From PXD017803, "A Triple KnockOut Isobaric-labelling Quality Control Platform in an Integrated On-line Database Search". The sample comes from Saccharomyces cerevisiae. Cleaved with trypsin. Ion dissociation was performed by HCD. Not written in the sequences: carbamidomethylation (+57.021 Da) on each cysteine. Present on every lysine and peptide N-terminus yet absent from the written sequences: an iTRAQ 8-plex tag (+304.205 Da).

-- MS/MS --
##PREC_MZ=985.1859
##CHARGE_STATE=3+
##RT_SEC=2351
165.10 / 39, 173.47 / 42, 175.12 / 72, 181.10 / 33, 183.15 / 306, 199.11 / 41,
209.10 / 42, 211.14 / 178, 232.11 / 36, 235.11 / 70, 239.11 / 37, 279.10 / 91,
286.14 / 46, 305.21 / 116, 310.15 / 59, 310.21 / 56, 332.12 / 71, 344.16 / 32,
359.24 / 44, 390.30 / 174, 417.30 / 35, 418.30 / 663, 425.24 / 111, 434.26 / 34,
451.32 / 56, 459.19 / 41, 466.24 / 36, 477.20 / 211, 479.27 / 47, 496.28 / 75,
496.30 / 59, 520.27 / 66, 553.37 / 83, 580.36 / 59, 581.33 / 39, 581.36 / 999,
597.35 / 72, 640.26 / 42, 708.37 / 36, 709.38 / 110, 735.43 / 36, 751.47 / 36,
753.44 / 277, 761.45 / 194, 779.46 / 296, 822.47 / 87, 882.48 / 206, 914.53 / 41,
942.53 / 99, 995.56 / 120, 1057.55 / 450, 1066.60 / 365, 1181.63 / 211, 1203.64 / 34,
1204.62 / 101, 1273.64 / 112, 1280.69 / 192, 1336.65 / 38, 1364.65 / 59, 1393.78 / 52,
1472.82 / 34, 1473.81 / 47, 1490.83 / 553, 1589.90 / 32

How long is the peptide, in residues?
It contains 23 residues.

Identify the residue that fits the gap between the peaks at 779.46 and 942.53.
Between the peaks lies a gap of 163.07, matching tyrosine (Y), for which the residue mass is 163.06.

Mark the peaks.
175.12 is y1 +R, 359.24 is y3 +AL, 496.30 is y4 +H, 597.35 is y5 +T, 753.44 is y7 +GV, 882.48 is y8 +E, 995.56 is y9 +I, 1066.60 is y10 +A, 1181.63 is y11 +D, 1280.69 is y12 +V, 1393.78 is y13 +I, 1490.83 is y14 +P, 1589.90 is y15 +V, 418.30 is b1 +I, 581.36 is b2 +Y, 779.46 is b4 +PT, 942.53 is b5 +Y, 1057.55 is b6 +D, 1204.62 is b7 +F, 1364.65 is b8 +C, 479.27 is y4-NH3, 1472.82 is y14-H2O, 1473.81 is y14-NH3, 761.45 is b4-H2O, 390.30 is a1, 553.37 is a2, 751.47 is a4, 914.53 is a5, 1336.65 is a8, 181.10 is int PT-H2O, 183.15 is int PI-CO, 199.11 is int PT, 209.10 is int HA, 211.14 is int PI, 239.11 is int TH, 279.10 is int YD, 286.14 is int VDA, 310.15 is int THA, 310.21 is int VPI, 425.24 is int PIVD, 477.20 is int PTYD, 496.28 is int PIVDA, 305.21 is tag ion

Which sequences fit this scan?
* IYPTYDFCVPIVDAIEGVTHALR (99%)

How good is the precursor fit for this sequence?
The calculated value is m/z 985.1860, and the resulting error is -0.1 ppm.

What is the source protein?
Glutamate--tRNA ligase, cytoplasmic (GUS1, P46655), residues 378 to 400.